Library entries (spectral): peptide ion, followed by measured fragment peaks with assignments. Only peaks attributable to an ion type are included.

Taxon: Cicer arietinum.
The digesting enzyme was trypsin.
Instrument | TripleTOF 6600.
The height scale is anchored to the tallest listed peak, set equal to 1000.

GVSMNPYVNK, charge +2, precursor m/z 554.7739
<pre>
(129.104,1000) = a2
(147.113,235) = y1
(157.098,647) = b2
(219.079,177) = int(SM)
(261.123,180) = int(PY)
(261.155,239) = y2
(360.223,294) = y3
(472.190,177) = b5-NH3
(474.234,235) = int(NPYV)
(603.317,118) = y5-NH3
(620.339,941) = y5
(717.369,118) = y6-NH3
(734.374,588) = y6
(865.417,356) = y7
(935.445,59) = y8-NH3
(952.463,613) = y8
(1108.551,59) = prec
</pre>
Probability: 0.99

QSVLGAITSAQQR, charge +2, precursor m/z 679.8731
<pre>
(198.089,101) = b2-H2O
(216.098,179) = b2
(242.148,78) = int(LGA)
(286.151,45) = y2-NH3
(297.154,202) = b3-H2O
(298.143,56) = b3-NH3
(315.167,248) = b3
(410.233,56) = b4-H2O
(411.228,90) = b4-NH3
(467.255,34) = b5-H2O
(468.243,225) = b5-NH3
(502.271,39) = y4
(538.301,45) = b6-H2O
(539.284,135) = b6-NH3
(589.300,190) = y5
(690.352,572) = y6
(753.420,22) = b8-NH3
(803.435,328) = y7
(874.472,203) = y8
(913.491,67) = y9-H2O
(914.460,56) = y9-NH3
(931.496,1000) = y9
(1044.580,540) = y10
(1143.636,179) = y11
(1213.670,22) = y12-NH3
(1230.662,23) = y12
</pre>
Probability: 0.99

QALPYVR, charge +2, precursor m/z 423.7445
<pre>
(101.071,43) = a1
(172.108,57) = a2
(175.119,157) = y1
(182.093,185) = b2-H2O
(200.106,157) = b2
(261.121,43) = int(PY)
(267.657,380) = y4 2+
(274.184,57) = y2
(296.164,114) = b3-NH3
(414.741,636) = prec-H2O 2+
(437.250,143) = y3
(517.282,86) = y4-NH3
(534.301,1000) = y4
(647.388,399) = y5
(718.425,43) = y6
</pre>
Probability: 0.99